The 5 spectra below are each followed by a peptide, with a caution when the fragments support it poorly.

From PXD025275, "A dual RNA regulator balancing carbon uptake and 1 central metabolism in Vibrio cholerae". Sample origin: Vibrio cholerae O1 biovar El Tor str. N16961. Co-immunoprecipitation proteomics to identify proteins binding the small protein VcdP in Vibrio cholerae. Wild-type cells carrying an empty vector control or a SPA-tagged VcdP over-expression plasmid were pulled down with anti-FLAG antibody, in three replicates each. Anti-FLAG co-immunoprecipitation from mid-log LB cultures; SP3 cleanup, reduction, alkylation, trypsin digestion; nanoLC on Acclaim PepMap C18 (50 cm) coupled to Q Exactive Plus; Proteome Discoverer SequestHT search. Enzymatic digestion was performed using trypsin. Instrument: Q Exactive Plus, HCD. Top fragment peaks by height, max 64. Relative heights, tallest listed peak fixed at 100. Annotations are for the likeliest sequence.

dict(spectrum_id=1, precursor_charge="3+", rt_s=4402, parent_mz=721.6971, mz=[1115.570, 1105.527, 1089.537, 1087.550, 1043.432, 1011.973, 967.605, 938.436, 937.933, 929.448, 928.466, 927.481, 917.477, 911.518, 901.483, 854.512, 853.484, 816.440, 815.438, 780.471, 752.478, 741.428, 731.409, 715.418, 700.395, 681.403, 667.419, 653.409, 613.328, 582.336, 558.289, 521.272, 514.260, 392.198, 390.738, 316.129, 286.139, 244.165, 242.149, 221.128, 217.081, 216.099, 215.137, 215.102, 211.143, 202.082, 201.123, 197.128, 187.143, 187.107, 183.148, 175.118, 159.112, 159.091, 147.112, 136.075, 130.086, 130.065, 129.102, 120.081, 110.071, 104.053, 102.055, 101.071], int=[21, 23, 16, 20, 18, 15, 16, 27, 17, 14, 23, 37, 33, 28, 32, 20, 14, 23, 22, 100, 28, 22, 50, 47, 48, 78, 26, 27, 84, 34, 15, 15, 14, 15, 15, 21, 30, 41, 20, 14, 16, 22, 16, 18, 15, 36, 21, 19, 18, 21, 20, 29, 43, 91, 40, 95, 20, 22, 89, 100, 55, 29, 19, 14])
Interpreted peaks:
- 147.112: y1
- 521.272: y4
- 731.409: y6
- 917.477: y8
- 1105.527: y10
- 582.336: b5
- 681.403: b6
- 780.471: b7
- 390.738: b7++
- 911.518: b8
- 1115.570: b10
- 558.289: b10++
- 129.102: y1-H2O
- 130.086: y1-NH3
- 175.118: b3-H2O++
- 653.409: a6
- 752.478: a7
- 102.055: immonium E
- 104.053: immonium M
Rank 1: RPITNVVMM[Oxidation]GMGEPLLNM[Oxidation]K (confidence 0.70); alternatively RPITNVVMM[Oxidation]GM[Oxidation]GEPLLNMK (confidence 0.20); alternatively RPITNVVM[Oxidation]MGMGEPLLNM[Oxidation]K (confidence 0.05)
The peaks do not settle the modification site.

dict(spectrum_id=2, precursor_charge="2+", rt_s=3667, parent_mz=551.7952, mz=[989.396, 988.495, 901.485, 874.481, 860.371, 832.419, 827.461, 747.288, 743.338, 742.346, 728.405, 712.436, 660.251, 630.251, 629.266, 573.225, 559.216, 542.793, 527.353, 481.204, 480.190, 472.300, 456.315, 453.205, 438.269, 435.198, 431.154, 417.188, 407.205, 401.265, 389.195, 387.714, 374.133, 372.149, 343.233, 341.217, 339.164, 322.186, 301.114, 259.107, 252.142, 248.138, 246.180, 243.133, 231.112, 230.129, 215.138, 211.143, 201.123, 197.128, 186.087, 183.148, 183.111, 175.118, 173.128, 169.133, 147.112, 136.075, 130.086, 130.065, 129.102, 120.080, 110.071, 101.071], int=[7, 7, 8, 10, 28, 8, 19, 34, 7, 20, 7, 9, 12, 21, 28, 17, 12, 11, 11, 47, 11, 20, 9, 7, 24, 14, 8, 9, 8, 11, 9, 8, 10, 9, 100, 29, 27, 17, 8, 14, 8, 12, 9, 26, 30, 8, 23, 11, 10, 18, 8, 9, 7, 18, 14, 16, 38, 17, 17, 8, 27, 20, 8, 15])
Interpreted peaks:
- 147.112: y1
- 246.180: y2
- 343.233: y3
- 456.315: y4
- 527.353: y5
- 712.436: y7
- 827.461: y8
- 129.102: y1-H2O
- 130.086: y1-NH3
- 259.107: b2-NH3
- 374.133: b3-NH3
- 431.154: b4-NH3
- 559.216: b5-NH3
- 629.266: b6-H2O
- 630.251: b6-NH3
- 742.346: b7-H2O
- 743.338: b7-NH3
- 101.071: a1
- 248.138: a2
- 542.793: precursor-H2O++
- 301.114: int. DGQ
- 372.149: int. DGQA
- 120.080: immonium F
Rank 1: QFDGQAIPVK (confidence 0.99)

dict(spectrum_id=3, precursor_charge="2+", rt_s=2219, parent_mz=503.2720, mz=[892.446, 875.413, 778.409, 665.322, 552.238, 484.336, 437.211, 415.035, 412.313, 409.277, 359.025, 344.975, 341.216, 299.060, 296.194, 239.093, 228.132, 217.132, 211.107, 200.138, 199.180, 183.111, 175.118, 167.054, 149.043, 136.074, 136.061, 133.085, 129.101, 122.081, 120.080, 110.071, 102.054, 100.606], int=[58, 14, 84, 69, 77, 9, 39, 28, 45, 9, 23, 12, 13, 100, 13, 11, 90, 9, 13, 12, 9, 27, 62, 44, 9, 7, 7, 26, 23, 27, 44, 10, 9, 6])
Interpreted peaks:
- 175.118: y1
- 437.211: y3
- 552.238: y4
- 665.322: y5
- 778.409: y6
- 892.446: y7
- 228.132: b2
- 341.216: b3
- 875.413: y7-NH3
- 211.107: b2-NH3
- 200.138: a2
- 120.080: immonium F
Rank 1: INLLDFDR (confidence 0.99)

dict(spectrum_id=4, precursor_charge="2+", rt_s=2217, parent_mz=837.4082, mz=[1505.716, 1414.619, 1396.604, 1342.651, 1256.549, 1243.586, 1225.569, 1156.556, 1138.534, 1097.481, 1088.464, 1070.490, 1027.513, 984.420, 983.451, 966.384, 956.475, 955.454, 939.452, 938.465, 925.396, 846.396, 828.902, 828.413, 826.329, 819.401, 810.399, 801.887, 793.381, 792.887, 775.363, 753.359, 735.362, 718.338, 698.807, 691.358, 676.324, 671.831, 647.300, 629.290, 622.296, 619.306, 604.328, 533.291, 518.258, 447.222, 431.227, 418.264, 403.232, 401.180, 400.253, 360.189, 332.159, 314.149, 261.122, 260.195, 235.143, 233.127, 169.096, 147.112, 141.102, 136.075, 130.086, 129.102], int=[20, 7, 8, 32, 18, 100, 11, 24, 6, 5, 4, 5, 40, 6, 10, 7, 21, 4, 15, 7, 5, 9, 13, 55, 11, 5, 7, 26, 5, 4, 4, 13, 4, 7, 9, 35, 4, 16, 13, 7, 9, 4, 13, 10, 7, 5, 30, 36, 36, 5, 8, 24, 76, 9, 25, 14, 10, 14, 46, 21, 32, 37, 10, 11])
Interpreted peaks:
- 147.112: y1
- 260.195: y2
- 418.264: y4
- 533.291: y5
- 604.328: y6
- 691.358: y7
- 828.413: y8
- 956.475: y9
- 1027.513: y10
- 1156.556: y11
- 1243.586: y12
- 622.296: y12++
- 1342.651: y13
- 671.831: y13++
- 1505.716: y14
- 753.359: y14++
- 801.887: y15++
- 169.096: b2
- 332.159: b3
- 431.227: b4
- 518.258: b5
- 647.300: b6
- 718.338: b7
- 846.396: b8
- 983.451: b9
- 1070.490: b10
- 1256.549: b12
- 1414.619: b14
- 129.102: y1-H2O
- 130.086: y1-NH3
- 400.253: y4-H2O
- 810.399: y8-H2O
- 938.465: y9-H2O
- 939.452: y9-NH3
- 1138.534: y11-H2O
- 1225.569: y12-H2O
- 792.887: y15-H2O++
- 793.381: y15-NH3++
- 314.149: b3-H2O
- 629.290: b6-H2O
- 1396.604: b14-H2O
- 698.807: b14-H2O++
- 141.102: a2
- 403.232: a4
- 619.306: a6
- 955.454: a9
- 233.127: int. PY-CO
- 261.122: int. PY
- 360.189: int. PYV
- 447.222: int. PYVS
- 136.075: immonium Y
Rank 1: APYVSEAQHSADGTIK (confidence 0.99)

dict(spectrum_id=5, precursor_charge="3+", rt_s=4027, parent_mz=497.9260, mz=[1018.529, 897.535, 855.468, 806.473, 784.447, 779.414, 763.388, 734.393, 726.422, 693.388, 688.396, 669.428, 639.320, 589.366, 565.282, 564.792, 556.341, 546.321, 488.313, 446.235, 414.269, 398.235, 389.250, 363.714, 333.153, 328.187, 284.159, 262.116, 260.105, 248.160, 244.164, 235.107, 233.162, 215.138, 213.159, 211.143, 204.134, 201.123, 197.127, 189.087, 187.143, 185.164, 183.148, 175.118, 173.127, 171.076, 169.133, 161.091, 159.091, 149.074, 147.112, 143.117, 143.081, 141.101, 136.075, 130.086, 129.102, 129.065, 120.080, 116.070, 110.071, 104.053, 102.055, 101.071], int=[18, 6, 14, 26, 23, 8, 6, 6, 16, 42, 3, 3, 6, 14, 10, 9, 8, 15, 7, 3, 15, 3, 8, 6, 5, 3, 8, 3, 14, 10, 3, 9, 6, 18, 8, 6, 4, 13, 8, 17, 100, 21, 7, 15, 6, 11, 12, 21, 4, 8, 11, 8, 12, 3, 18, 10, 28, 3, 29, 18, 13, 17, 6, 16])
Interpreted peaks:
- 175.118: y1
- 389.250: y3
- 488.313: y4
- 589.366: y5
- 726.422: y6
- 363.714: y6++
- 855.468: y7
- 1018.529: y8
- 639.320: y10++
- 215.138: b2
- 564.792: y9-H2O++
- 565.282: y9-NH3++
- 197.127: b2-H2O
- 187.143: a2
- 101.071: immonium Q
- 102.055: immonium E
- 104.053: immonium M
- 110.071: immonium H
- 136.075: immonium Y
Rank 1: TLMQYEHTVTIR (confidence 0.99)